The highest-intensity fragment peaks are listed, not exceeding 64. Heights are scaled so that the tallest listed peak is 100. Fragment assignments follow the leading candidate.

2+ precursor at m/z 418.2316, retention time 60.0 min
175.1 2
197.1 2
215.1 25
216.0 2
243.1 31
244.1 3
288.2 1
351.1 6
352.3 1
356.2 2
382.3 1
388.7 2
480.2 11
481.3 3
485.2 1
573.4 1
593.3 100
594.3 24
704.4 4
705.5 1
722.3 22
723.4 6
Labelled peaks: 351.1 is y3; 480.2 is y4; 593.3 is y5; 722.3 is y6; 243.1 is b2; 356.2 is b3; 485.2 is b4; 704.4 is y6-H2O; 215.1 is a2; 352.3 is y3 13C; 481.3 is y4 13C; 594.3 is y5 13C; 705.5 is y6-H2O 13C; 723.4 is y6 13C
Possible peptides:
#1 IEIEGFK 99%
Chemical formula: C39H62N8O12
Precursor error: -0.1 ppm
Backbone bonds with an ion: 4 of 6
From protein: Chromosome partition protein Smc (p115, Q5ZZM9)
Measured neutral mass: 834.449 Da
Order taken from the database: G5-K7

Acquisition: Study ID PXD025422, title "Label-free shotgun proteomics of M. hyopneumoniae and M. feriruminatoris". The study covers Mesomycoplasma hyopneumoniae 232 and Mycoplasma feriruminatoris. Washed cell pellets lysed in urea or SDS (FASP) buffer, reduced, alkylated, digested with Lys-C then trypsin, C18 desalted; nanoLC C18 120 min gradient on LTQ-Orbitrap Velos Pro, positive DDA top-20 CID. The sample: strain: 232; material: cells; medium: Hayflick medium without glucose with 0.5% sodium pyruvate; time: 48 h growth. Proteins were digested with trypsin. Instrument: LTQ Orbitrap Velos; fragmentation: CID. Fragments were measured at unit resolution, so match them within 0.5 m/z.